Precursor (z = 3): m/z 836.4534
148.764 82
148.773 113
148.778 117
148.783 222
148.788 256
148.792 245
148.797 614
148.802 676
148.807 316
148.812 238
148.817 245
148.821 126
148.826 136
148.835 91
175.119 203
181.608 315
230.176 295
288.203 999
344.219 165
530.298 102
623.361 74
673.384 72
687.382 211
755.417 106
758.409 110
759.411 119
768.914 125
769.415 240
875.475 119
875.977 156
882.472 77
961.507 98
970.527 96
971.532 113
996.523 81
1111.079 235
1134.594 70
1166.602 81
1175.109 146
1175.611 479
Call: [+229.1629]-NWIDK[+229.1629]EEYPQ[+0.9840]SAAIDLR
How sure: 0.90
Calculated mass: 2506.3109 Da; Mass error: +10.9 ppm; Share of listed intensity explained: 29%; Bonds covered: 8 of 16; Residues whose order the peaks leave open: I3-D4, K5-E7, P9-A13, I14-D15
Annotated peaks:
* 288.203 = y2
* 687.382 = b7²⁺
* 175.119 = y1
* 344.219 = b1
* 875.977 = y13²⁺+i
* 768.914 = b8²⁺
* 875.475 = y13²⁺
* 971.532 = y9
* 758.409 = b4
* 530.298 = b2
* 996.523 = b13²⁺
* 1134.594 = y10

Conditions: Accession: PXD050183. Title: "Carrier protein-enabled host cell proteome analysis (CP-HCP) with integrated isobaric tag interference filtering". In terms of species, the sample is from Escherichia coli. The sample: strain: DH5-alpha; material: cell lysate digest; medium: LB broth. Protein cleavage by trypsin. Run on Orbitrap Fusion, fragmented with HCD.